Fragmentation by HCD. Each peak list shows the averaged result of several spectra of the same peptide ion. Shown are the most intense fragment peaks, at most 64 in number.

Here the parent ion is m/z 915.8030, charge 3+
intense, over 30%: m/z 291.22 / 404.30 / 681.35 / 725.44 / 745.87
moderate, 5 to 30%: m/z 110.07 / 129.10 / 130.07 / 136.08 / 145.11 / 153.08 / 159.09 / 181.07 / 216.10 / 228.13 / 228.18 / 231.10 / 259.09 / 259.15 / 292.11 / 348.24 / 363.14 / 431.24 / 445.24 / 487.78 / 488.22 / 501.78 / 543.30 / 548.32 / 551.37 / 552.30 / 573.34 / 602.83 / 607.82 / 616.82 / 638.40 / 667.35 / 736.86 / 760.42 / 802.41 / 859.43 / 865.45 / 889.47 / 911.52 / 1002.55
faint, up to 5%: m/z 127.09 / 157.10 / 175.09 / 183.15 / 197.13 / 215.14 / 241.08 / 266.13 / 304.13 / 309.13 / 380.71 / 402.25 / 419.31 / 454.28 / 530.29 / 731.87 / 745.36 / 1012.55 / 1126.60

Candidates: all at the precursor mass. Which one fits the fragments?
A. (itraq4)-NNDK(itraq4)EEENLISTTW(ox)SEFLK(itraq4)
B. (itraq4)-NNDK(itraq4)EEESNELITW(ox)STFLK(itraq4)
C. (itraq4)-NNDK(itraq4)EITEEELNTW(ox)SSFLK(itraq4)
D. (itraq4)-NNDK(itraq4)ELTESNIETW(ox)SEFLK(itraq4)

C, that is, (itraq4)-NNDK(itraq4)EITEEELNTW(ox)SSFLK(itraq4).

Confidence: 0.99
Peak labels: 145.11 is whole tag, 159.09 is immonium W, 197.13 is int IT-H2O, 215.14 is int IT, 216.10 is int NT, 228.13 is int LN, 231.10 is int TE, 241.08 is int EE-H2O, 259.09 is int EE, 259.15 is b1, 291.22 is y1, 304.13 is int TW(ox), 380.71 is b4++, 402.25 is int K(itraq4)E, 404.30 is y2, 445.24 is b5++, 488.22 is b3, 501.78 is b6++, 543.30 is b7-H2O++, 551.37 is y3, 552.30 is b7++, 607.82 is b8-H2O++, 616.82 is b8++, 638.40 is y4, 681.35 is b9++, 725.44 is y5, 736.86 is b10-H2O++, 745.87 is b10++, 760.42 is b4, 802.41 is b11++, 859.43 is b12++, 889.47 is b5, 1002.55 is b6